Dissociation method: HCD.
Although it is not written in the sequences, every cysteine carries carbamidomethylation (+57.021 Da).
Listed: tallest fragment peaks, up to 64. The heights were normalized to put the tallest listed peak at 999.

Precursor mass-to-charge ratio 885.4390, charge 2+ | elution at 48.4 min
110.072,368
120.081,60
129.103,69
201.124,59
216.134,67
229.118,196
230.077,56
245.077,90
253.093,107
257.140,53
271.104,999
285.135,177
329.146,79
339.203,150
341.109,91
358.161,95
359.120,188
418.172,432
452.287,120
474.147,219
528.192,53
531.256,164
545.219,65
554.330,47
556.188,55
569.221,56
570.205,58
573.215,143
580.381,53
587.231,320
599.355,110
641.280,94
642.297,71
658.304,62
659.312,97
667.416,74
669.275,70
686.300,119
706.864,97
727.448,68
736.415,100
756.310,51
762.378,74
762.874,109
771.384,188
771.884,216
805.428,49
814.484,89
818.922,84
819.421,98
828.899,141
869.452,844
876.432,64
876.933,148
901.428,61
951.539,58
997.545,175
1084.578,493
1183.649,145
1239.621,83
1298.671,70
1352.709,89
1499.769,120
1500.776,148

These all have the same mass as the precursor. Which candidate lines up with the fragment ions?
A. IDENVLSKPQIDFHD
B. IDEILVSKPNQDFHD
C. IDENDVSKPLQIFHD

C. In terms of matched b and y ions, the counts are 11 for A, 10 for B and 21 for C.

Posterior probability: 99%
Peak annotations:
ion	m/z
y2	271.104
y7	869.452
y9	1084.578
y3	418.172
imm H	110.072
b5	587.231
internal DEND	474.147
y13++ 13C	771.884
b2	229.118
internal DEN	359.120
y13++	771.384
internal FH	285.135
y8	997.545
y4	531.256
internal PLQ	339.203
b13 13C	1500.776
prec-NH3++	876.933
y10	1183.649
y14++	828.899
b13	1499.769
internal PLQI	452.287
b6	686.300
internal PLQIF	599.355
y13-NH3++	762.874
y2-H2O	253.093
internal PLQIFH	736.415
b14++ 13C	819.421
y5	659.312
y12++	706.864
b3	358.161
internal DEN-H2O	341.109
internal DE	245.077
b12	1352.709
b14++	818.922
b11	1239.621
internal NDV	329.146
y13-H2O++	762.378
b6-NH3	669.275
y11	1298.671
internal SK	216.134
prec-H2O++	876.432
a6	658.304
b8	901.428
imm F	120.081
a2	201.124
b5-NH3	570.205
internal ND	230.077
b5-H2O	569.221
internal FH-CO	257.140
b7-NH3	756.310